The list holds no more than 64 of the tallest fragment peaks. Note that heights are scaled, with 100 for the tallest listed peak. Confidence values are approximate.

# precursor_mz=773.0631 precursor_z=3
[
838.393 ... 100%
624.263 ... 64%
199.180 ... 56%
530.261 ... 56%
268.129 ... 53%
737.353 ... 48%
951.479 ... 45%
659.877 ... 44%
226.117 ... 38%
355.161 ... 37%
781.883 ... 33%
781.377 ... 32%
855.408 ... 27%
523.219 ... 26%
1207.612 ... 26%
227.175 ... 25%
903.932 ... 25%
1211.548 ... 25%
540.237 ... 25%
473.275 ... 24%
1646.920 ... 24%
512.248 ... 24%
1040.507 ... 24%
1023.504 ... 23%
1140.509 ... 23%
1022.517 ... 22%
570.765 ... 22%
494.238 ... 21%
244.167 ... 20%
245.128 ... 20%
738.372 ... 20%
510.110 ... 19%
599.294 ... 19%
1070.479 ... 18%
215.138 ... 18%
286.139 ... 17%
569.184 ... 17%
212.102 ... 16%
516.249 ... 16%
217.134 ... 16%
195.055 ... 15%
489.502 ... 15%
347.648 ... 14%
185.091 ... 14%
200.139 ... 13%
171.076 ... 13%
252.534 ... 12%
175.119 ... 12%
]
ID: IIPSTPFPQEGQALTLTC[Carbamidomethyl]ESK
Estimated confidence: probable, 90%
Runners-up: none
Mods: carbamidomethylation on C18 | Molecular formula: C102H165N25O34S | Error: +0.1 ppm | Precursor neutral mass: 2316.167 Da | Residues the ladder does not order: P3-F7, P8-E10, G11-Q12, C18-K21
Labelled peaks:
[
838.393 ... 100% <y7>
624.263 ... 64% <y5>
199.180 ... 56% <a2>
530.261 ... 56% <int(PSTPF)>
268.129 ... 53% <int(PST-H2O)>
737.353 ... 48% <y6>
951.479 ... 45% <y8>
659.877 ... 44% <none>
226.117 ... 38% <none>
355.161 ... 37% <int(PQE)>
781.883 ... 33% <y14(2+) iso1>
781.377 ... 32% <y14(2+)>
855.408 ... 27% <none>
523.219 ... 26% <y4>
1207.612 ... 26% <y11>
227.175 ... 25% <b2>
903.932 ... 25% <none>
1211.548 ... 25% <none>
540.237 ... 25% <int(PQEGQ)>
473.275 ... 24% <none>
1646.920 ... 24% <none>
512.248 ... 24% <none>
1040.507 ... 24% <none>
1023.504 ... 23% <none>
1140.509 ... 23% <none>
1022.517 ... 22% <y9>
570.765 ... 22% <none>
494.238 ... 21% <none>
244.167 ... 20% <none>
245.128 ... 20% <none>
738.372 ... 20% <none>
510.110 ... 19% <none>
599.294 ... 19% <none>
1070.479 ... 18% <none>
215.138 ... 18% <none>
286.139 ... 17% <int(PST)>
569.184 ... 17% <none>
212.102 ... 16% <none>
516.249 ... 16% <none>
217.134 ... 16% <none>
195.055 ... 15% <none>
489.502 ... 15% <none>
347.648 ... 14% <none>
185.091 ... 14% <none>
200.139 ... 13% <none>
171.076 ... 13% <none>
252.534 ... 12% <none>
175.119 ... 12% <none>
]

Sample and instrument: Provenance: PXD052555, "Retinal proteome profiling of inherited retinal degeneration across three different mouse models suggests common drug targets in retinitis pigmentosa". The sample originates from Mus musculus. The sample: material: retina; genotype: wild type; health: healthy; time: postnatal day 38; setting: dark rearing to postnatal day 28, then cyclic light rearing for 9 days; sex: male. The digesting enzyme was trypsin. Acquired on Q Exactive with HCD.